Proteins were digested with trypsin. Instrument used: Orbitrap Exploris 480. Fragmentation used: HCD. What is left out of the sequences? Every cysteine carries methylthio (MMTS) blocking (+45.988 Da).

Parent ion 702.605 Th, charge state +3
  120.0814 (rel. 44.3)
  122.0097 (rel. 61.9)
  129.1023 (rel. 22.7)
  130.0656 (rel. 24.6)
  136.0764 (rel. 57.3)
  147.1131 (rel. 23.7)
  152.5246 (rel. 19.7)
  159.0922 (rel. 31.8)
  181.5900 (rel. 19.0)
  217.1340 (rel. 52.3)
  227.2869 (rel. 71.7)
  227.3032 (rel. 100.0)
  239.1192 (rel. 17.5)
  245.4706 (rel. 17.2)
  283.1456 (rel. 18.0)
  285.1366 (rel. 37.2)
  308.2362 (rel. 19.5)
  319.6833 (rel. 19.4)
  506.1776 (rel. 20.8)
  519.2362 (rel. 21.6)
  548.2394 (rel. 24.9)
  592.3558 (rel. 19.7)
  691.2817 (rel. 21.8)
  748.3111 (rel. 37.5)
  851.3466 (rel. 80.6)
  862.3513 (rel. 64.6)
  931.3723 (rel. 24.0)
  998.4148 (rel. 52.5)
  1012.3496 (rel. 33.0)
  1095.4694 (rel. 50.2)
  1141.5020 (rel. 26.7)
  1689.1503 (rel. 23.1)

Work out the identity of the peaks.
120.08 is imm(F), 129.10 is y1-H2O, 136.08 is imm(Y), 147.11 is y1, 285.14 is b2, 506.18 is b9²⁺, 519.24 is b4, 548.24 is y9²⁺, 691.28 is b6, 748.31 is b7, 851.35 is y7, 862.35 is b8, 998.41 is y8, 1095.47 is y9

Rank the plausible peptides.
HFSFGDGNCPFGTSCFYK
Estimated probability: 0.99

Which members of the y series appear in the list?
y1, y7, y8 and y9.

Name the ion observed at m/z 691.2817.
It is b6 at m/z 691.2817: the first 6 residues (HFSFGD), charge 1+.